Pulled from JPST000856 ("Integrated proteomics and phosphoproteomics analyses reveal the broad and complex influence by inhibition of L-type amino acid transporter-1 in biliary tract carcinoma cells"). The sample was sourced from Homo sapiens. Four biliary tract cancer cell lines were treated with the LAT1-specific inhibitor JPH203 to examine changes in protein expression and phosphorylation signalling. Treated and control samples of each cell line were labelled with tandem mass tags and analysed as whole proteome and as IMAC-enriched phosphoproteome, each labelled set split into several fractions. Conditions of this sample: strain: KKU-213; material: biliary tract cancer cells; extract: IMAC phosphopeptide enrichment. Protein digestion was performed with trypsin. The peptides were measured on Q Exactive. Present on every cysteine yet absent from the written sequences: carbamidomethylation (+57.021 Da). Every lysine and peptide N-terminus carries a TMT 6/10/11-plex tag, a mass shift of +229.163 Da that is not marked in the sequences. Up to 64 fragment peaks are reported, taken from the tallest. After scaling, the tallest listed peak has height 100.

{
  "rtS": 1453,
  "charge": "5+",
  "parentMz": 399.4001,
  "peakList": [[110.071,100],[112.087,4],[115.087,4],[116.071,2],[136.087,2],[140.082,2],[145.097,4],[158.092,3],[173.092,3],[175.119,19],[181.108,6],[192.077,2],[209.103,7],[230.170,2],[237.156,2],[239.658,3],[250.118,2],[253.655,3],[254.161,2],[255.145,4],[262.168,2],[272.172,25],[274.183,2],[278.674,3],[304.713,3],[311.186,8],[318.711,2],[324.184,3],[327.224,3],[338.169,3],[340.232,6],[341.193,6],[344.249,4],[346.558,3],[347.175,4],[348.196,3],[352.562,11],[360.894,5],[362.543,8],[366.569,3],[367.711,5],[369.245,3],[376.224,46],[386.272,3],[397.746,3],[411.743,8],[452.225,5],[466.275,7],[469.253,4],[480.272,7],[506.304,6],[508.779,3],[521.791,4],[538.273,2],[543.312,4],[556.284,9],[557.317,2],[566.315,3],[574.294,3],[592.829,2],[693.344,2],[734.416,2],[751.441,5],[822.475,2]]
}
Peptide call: RHLDAHTAAHSQS[Phospho]PR
Conf.: 0.95
Modified residues: phosphorylation on S13; Monoisotopic mass: 1991.9642 Da; Matched intensity: 73%; Precursor neutral mass: 1991.964 Da; Stretches of unproven order: T7-A8, A9-S13
Identified fragments:
ion	m/z
imm H	110.07
b4++	376.22
y2	272.17
y1	175.12
y5-H3PO4	556.28
b5++	411.74
b6++	480.27
int(AH)	209.10
b2-NH3	506.30
int(AH-CO)	181.11
y3-H3PO4	341.19
b4-NH3++	367.71
b4	751.44
imm R-NH3	112.09
b7-H2O++	521.79
y4-H3PO4	469.25
y2-NH3	255.15
int(TA-CO)	145.10
y6-H3PO4++	347.18
b1	386.27
b8++	566.32
int(TA)	173.09
b2-NH3++	253.66
y1-NH3	158.09
intact tag	230.17
b4-NH3	734.42
b2++	262.17
b3++	318.71
y6-H3PO4	693.34
y2-H2O	254.16
b9-H2O++	592.83
b5	822.48